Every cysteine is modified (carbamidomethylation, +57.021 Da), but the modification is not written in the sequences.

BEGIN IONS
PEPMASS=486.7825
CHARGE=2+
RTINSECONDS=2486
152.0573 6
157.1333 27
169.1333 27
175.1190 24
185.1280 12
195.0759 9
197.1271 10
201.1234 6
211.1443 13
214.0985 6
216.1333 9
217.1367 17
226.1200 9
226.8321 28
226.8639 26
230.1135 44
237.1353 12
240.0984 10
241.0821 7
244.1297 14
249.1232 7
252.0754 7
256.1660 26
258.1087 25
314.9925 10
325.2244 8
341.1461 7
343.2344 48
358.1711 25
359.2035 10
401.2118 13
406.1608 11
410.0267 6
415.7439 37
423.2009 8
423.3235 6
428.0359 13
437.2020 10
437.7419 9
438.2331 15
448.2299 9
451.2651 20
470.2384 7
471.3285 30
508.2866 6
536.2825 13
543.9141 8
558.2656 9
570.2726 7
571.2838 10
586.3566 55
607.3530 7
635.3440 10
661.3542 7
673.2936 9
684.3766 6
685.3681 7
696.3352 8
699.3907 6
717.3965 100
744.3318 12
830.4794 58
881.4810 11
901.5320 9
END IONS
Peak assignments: 343.2344 y3, 471.3285 y4, 586.3566 y5, 717.3965 y6, 359.2035 y6^2, 830.4794 y7, 415.7439 y7^2, 451.2651 y8^2, 256.1660 b3, 325.2244 y3-H2O, 699.3907 y6-H2O
Best hit: AALMDKPVK (confidence 0.99)
Monoisotopic mass: 971.5474 Da
Matched intensity: 38%
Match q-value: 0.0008
Organism: Escherichia coli
Specificity: one end was not made by the enzyme

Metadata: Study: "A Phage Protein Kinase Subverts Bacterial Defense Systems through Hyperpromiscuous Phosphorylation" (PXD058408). The biological material was derived from Escherichia coli. Cells were lysed in guanidinium buffer, proteins precipitated on filter plates and digested with trypsin, and phosphopeptides enriched with Fe-NTA beads. Experimental condition: material: cells. The protein sample was treated with trypsin for digestion. The method of fragmentation was HCD.